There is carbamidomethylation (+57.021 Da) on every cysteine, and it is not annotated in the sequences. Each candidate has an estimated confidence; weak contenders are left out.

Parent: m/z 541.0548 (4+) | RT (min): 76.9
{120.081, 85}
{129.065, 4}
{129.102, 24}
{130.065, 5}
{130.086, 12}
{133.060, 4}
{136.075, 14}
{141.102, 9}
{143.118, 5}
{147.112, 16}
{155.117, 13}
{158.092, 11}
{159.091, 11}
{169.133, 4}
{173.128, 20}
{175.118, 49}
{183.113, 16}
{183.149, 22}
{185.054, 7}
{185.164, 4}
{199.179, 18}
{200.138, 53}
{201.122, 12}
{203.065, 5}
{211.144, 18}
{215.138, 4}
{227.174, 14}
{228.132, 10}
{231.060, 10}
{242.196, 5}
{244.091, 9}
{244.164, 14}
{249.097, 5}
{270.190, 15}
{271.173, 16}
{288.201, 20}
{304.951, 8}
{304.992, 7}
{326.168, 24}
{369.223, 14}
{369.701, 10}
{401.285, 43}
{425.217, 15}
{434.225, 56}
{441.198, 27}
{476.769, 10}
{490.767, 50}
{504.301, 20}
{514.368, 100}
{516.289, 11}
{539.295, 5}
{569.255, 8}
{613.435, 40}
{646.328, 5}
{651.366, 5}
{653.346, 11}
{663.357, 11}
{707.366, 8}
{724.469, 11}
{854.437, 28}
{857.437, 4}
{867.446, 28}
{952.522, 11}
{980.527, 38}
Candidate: RIPHFSELPLDDQVILLR, high
Modified residues: none
Chemical formula: C99H161N27O27
Calculated monoisotopic mass: 2160.2055 Da
Bond coverage: 13 of 17
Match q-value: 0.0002
Protein's organism: Mus musculus
Residues the ladder does not order: R1-I2, P3-H4, L10-D11, D12-Q13
Fragment ions:
{120.081, 85} = Imm-F
{129.065, 4} = n/a
{129.102, 24} = n/a
{130.065, 5} = n/a
{130.086, 12} = n/a
{133.060, 4} = n/a
{136.075, 14} = n/a
{141.102, 9} = n/a
{143.118, 5} = n/a
{147.112, 16} = n/a
{155.117, 13} = n/a
{158.092, 11} = y_1-NH3
{159.091, 11} = n/a
{169.133, 4} = n/a
{173.128, 20} = n/a
{175.118, 49} = y_1
{183.113, 16} = n/a
{183.149, 22} = IP-CO internal
{185.054, 7} = n/a
{185.164, 4} = n/a
{199.179, 18} = IL-CO internal
{200.138, 53} = QV-CO internal
{201.122, 12} = n/a
{203.065, 5} = DD-CO internal
{211.144, 18} = IP internal
{215.138, 4} = n/a
{227.174, 14} = IL internal
{228.132, 10} = QV internal
{231.060, 10} = DD internal
{242.196, 5} = a_2
{244.091, 9} = DQ internal
{244.164, 14} = n/a
{249.097, 5} = n/a
{270.190, 15} = b_2
{271.173, 16} = y_2-NH3
{288.201, 20} = y_2
{304.951, 8} = n/a
{304.992, 7} = n/a
{326.168, 24} = PLD internal
{369.223, 14} = n/a
{369.701, 10} = b_6++
{401.285, 43} = y_3
{425.217, 15} = b_7-H2O++
{434.225, 56} = b_7++
{441.198, 27} = PLDD internal
{476.769, 10} = n/a
{490.767, 50} = b_8++
{504.301, 20} = b_4
{514.368, 100} = y_4
{516.289, 11} = n/a
{539.295, 5} = b_9++
{569.255, 8} = PLDDQ internal
{613.435, 40} = y_5
{646.328, 5} = n/a
{651.366, 5} = b_5
{653.346, 11} = b_11++
{663.357, 11} = n/a
{707.366, 8} = n/a
{724.469, 11} = y_6-NH3
{854.437, 28} = n/a
{857.437, 4} = n/a
{867.446, 28} = b_7
{952.522, 11} = n/a
{980.527, 38} = b_8

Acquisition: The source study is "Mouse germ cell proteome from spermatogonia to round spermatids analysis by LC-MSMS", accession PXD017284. The biological source of the sample is Mus musculus. Experimental condition: material: male germ cells; fraction: fraction 4. Proteins were digested with trypsin. MS2 spectra: HCD, acquired on Q Exactive HF.